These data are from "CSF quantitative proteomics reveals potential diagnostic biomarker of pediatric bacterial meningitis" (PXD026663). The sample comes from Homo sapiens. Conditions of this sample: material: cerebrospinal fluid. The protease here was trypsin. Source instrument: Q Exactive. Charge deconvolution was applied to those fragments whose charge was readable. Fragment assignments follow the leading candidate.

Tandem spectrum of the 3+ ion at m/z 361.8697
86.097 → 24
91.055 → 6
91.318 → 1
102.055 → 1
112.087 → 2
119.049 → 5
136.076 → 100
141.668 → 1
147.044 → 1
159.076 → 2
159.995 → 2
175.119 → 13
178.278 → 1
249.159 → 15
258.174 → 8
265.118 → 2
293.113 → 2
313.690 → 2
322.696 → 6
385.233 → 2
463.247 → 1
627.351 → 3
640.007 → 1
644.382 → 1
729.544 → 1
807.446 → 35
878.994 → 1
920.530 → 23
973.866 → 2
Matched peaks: y_1 +R at 175.12, y_4++ +IAR at 258.17, y_5 +E at 644.38, y_5++ at 322.70, y_6 +Y at 807.45, y_7 +L at 920.53, y_3-NH3 at 385.23, y_5-NH3 at 627.35, y_5-H2O++ at 313.69, a_2 at 249.16, YE-CO internal at 265.12, YE internal at 293.11, imm L/I at 86.10, imm E at 102.06, imm R-NH3 at 112.09, imm Y at 136.08
Ranking: {"YLYEIARR": "99%"}
Modified residues: none
Molecular formula: C50H78N14O13
Error: -0.0 ppm
Explained intensity: 90%
Measured neutral mass: 1082.587 Da